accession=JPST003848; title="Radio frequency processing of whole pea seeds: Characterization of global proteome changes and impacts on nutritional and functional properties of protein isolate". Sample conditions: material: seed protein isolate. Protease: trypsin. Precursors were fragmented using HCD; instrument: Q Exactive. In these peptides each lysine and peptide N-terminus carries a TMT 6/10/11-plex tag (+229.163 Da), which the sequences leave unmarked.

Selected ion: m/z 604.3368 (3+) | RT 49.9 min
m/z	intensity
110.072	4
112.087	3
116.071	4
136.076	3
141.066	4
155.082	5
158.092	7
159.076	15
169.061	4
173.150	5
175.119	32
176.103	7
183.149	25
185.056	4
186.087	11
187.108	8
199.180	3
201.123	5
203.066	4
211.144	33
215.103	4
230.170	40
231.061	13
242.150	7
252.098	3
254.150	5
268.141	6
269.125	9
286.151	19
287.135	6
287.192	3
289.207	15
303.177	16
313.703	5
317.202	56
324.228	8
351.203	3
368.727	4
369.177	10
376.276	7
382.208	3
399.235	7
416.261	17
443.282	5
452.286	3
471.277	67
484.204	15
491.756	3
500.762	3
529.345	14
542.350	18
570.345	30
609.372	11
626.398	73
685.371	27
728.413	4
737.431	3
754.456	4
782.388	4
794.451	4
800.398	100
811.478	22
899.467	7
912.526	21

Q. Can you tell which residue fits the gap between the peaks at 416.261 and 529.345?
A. gap=113.084; residue=leucine or isoleucine (L/I); residue mass=113.084

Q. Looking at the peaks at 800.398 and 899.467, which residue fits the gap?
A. Subtraction gives 99.069, which matches the residue mass of valine (V) (99.068).

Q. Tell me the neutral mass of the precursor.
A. 1809.989 Da = 3 × (m/z − 1.00728).

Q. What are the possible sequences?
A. SPGVDDVTGQPLIQR
Certainty: 0.99

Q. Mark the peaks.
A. imm. R-NH3 112.09 | internal TG-H2O 141.07 | internal PG 155.08 | y1-NH3 158.09 | internal TG 159.08 | y1 175.12 | internal PL-CO 183.15 | internal GQ 186.09 | internal VD-CO 187.11 | internal VT 201.12 | internal DD-CO 203.07 | internal PL 211.14 | internal VD 215.10 | intact tag 230.17 | internal DD 231.06 | internal IQ 242.15 | internal PGV 254.15 | internal TGQ-H2O 269.13 | y2-NH3 286.15 | internal TGQ 287.14 | a1 289.21 | y2 303.18 | y5 2+ 313.70 | b1 317.20 | internal PLI 324.23 | internal PGVD 369.18 | y3-NH3 399.24 | y3 416.26 | a3 443.28 | internal QPLI 452.29 | b3 471.28 | internal PGVDD 484.20 | y4 529.35 | a4 542.35 | b4 570.35 | y5-NH3 609.37 | y5 626.40 | b5 685.37 | y6-NH3 737.43 | y6 754.46 | b6-H2O 782.39 | y7-NH3 794.45 | b6 800.40 | y7 811.48 | b7 899.47 | y8 912.53

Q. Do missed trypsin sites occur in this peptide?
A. It has none.

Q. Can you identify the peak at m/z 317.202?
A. m/z 317.202 is labelled b1, which refers to the first residue (S), charge 1+.

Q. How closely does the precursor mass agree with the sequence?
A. Compared with the calculated m/z (604.3335), the error amounts to +5.4 ppm.